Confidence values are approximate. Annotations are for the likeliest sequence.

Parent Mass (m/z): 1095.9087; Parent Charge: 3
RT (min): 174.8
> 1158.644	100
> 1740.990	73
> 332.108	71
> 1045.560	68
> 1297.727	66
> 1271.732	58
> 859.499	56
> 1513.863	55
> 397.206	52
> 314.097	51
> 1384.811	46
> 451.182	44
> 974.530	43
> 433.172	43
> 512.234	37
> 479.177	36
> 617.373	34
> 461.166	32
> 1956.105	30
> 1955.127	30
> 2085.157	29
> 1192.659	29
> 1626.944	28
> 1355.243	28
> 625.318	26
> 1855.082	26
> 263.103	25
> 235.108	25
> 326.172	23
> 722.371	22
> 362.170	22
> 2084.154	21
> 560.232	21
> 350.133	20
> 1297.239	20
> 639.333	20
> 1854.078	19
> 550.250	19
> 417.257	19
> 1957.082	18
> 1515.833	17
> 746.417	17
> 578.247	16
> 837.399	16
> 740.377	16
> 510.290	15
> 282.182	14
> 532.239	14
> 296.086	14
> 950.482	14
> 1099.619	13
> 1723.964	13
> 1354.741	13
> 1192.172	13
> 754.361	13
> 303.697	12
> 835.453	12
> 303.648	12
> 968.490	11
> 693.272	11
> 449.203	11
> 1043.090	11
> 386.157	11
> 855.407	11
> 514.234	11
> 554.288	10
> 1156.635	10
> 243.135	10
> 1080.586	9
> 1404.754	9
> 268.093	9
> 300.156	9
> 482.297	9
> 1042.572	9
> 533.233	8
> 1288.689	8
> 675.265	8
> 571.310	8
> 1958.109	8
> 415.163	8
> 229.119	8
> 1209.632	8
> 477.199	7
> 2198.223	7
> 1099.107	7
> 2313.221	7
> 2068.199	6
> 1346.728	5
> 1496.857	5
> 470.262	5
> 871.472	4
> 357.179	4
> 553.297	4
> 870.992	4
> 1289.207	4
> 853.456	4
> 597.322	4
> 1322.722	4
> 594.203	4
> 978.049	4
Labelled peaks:
m/z 1158.644: y10
m/z 1740.990: y15
m/z 332.108: b3
m/z 1045.560: y9
m/z 1271.732: y11
m/z 859.499: y7
m/z 1513.863: y13
m/z 397.206: int. DPIA
m/z 314.097: b3-H2O
m/z 1384.811: y12
m/z 451.182: a4
m/z 974.530: y8
m/z 479.177: b4
m/z 617.373: y5
m/z 461.166: b4-H2O
m/z 1955.127: y17
m/z 2085.157: y18 iso1
m/z 1626.944: y14
m/z 1355.243: y24++ iso1
m/z 1855.082: y16 iso1
m/z 263.103: int. DF
m/z 235.108: int. DF-CO
m/z 326.172: int. DPI
m/z 362.170: int. DFV
m/z 2084.154: y18
m/z 560.232: b5-H2O
m/z 350.133: int. SDF
m/z 1297.239: y23++
m/z 639.333: int. PIADIE
m/z 1854.078: y16
m/z 550.250: a5
m/z 417.257: y3
m/z 746.417: y6
m/z 578.247: b5
m/z 510.290: int. PIADI
m/z 282.182: int. PIA
m/z 1723.964: y15-NH3
m/z 1354.741: y24++
m/z 1192.172: y21++
m/z 693.272: b6
m/z 449.203: int. SDFV
m/z 1156.635: y20++
m/z 243.135: int. IE
m/z 300.156: int. IAD
m/z 1042.572: y18++
m/z 1288.689: y23-NH3++
m/z 675.265: b6-H2O
m/z 571.310: y10-NH3++
m/z 229.119: int. DI
m/z 477.199: int. DFVD
m/z 1099.107: y19++
m/z 1496.857: y13-NH3
m/z 470.262: int. INLE
m/z 357.179: int. NLE
m/z 870.992: y15++
m/z 978.049: y17++
Peptide candidates:
1) ESDFVDPIADIETINLELILADLESINKR, near certain, 99%
Modifications: none; Formula: C145H237N35O51; Monoisotopic mass: 3284.7028 Da; Matched intensity: 70%; Backbone bonds with an ion: 22 of 28; Species: Streptococcus mutans; Precursor neutral mass: 3284.704 Da; Stretches of unproven order: E1-D3, P7-I8, S25-I26, N27-R29

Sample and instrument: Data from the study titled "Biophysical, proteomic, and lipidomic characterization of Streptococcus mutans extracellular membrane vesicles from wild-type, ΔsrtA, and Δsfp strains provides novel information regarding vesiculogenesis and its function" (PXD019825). Material from Streptococcus mutans serotype C was analysed. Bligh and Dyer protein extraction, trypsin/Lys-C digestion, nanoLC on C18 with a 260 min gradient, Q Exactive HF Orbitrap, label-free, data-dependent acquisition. Recorded for this sample: material: cytoplasmic membrane; medium: Terleckyj defined medium; genotype: wild type. The enzyme used for digestion was trypsin. The peptides were measured on Q Exactive HF.